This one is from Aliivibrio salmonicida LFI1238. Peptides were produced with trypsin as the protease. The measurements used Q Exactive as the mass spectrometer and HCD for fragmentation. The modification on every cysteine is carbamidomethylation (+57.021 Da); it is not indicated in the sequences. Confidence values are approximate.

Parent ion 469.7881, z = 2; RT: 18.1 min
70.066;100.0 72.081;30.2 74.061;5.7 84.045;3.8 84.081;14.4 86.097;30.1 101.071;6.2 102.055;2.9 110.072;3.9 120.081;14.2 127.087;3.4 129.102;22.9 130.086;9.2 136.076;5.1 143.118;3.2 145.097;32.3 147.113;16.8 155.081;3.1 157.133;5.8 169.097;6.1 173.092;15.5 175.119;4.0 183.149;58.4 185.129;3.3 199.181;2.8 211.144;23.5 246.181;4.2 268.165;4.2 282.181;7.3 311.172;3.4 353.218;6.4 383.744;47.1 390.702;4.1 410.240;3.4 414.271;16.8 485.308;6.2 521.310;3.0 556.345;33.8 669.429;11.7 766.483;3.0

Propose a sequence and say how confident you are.
- TAPLAAPAVK: confident, 99%

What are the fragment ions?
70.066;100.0 [imm(P)] 72.081;30.2 [imm(V)] 74.061;5.7 [a1+] 84.045;3.8 [?] 84.081;14.4 [imm(K-NH3)] 86.097;30.1 [imm(L/I)] 101.071;6.2 [?] 102.055;2.9 [?] 110.072;3.9 [?] 120.081;14.2 [?] 127.087;3.4 [?] 129.102;22.9 [y1-H2O+] 130.086;9.2 [y1-NH3+] 136.076;5.1 [?] 143.118;3.2 [?] 145.097;32.3 [a2+] 147.113;16.8 [y1+] 155.081;3.1 [b2-H2O+] 157.133;5.8 [internal LA-CO] 169.097;6.1 [internal AP] 173.092;15.5 [b2+] 175.119;4.0 [?] 183.149;58.4 [internal PL-CO] 185.129;3.3 [internal LA] 199.181;2.8 [?] 211.144;23.5 [internal PL] 246.181;4.2 [y2+] 268.165;4.2 [internal PAV] 282.181;7.3 [internal APL] 311.172;3.4 [internal AAPA] 353.218;6.4 [internal APLA] 383.744;47.1 [y8++] 390.702;4.1 [?] 410.240;3.4 [?] 414.271;16.8 [y4+] 485.308;6.2 [y5+] 521.310;3.0 [internal PLAAPA] 556.345;33.8 [y6+] 669.429;11.7 [y7+] 766.483;3.0 [y8+]

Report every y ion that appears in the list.
y1, y2, y4, y5, y6, y7 and y8.

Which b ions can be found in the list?
b2.

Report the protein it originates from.
Valine--tRNA ligase (valS, B6EMT0), residues 386 to 395.